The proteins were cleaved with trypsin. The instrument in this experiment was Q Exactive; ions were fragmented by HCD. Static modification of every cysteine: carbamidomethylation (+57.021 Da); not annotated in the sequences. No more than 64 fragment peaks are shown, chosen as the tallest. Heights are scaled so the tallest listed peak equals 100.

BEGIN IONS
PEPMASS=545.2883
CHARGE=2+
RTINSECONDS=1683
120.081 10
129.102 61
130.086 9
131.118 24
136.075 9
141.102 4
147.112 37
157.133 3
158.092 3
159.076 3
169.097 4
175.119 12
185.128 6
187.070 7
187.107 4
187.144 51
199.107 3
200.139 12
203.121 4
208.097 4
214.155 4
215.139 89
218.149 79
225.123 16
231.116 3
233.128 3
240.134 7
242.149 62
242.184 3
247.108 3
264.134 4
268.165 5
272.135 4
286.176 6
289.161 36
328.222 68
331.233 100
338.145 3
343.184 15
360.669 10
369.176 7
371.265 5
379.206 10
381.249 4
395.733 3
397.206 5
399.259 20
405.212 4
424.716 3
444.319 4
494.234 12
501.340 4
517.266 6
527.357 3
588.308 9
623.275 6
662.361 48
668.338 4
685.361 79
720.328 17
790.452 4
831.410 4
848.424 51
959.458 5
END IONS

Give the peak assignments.
175.119	y1
289.161	y2
517.266	y4
588.308	y5
685.361	y6
343.184	y6^2
848.424	y7
424.716	y7^2
242.149	b2
405.212	b3
158.092	y1-NH3
272.135	y2-NH3
668.338	y6-NH3
959.458	y8-NH3
225.123	b2-NH3
214.155	a2
397.206	internal PALD
136.075	immonium Y

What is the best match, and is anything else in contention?
IQYPALDNR (0.99)

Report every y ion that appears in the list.
y1, y2, y4, y5, y6 and y7.

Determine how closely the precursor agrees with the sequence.
That is an error of +0.5 ppm, since the calculated m/z is 545.2880.

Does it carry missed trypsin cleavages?
None present.

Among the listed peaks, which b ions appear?
b2 and b3.